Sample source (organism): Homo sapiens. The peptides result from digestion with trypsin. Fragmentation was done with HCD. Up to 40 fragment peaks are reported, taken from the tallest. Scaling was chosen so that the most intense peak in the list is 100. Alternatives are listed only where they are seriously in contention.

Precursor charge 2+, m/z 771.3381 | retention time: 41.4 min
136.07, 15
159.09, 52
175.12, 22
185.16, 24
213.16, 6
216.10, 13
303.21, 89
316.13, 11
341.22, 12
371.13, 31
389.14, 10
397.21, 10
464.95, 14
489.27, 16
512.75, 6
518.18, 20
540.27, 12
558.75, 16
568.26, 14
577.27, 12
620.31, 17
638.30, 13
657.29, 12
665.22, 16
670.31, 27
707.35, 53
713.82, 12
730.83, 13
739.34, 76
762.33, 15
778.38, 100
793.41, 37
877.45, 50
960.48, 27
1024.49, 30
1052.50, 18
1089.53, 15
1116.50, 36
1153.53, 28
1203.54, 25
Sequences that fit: {"DSWEM(ox)VASMADKR": "99%"}
Modified residues: oxidation on M5
Calculated monoisotopic mass: 1540.6650 Da
Precursor error: -2.2 ppm
Backbone bonds with an ion: 11 of 12
Species: Homo sapiens
Neutral mass: 1540.662 Da
Peak assignments: 175.12 is y1, 303.21 is y2, 489.27 is y4, 620.31 is y5, 707.35 is y6, 778.38 is y7, 877.45 is y8, 1024.49 is y9, 512.75 is y9^2, 1153.53 is y10, 577.27 is y10^2, 670.31 is y11^2, 713.82 is y12^2, 389.14 is b3, 518.18 is b4, 665.22 is b5, 960.48 is y9-CH4SO, 1089.53 is y10-CH4SO, 568.26 is y10-H2O^2, 638.30 is y11-CH4SO^2, 371.13 is b3-H2O, 739.34 is prec-CH4SO^2, 762.33 is prec-H2O^2, 316.13 is WE internal, 159.09 is immonium W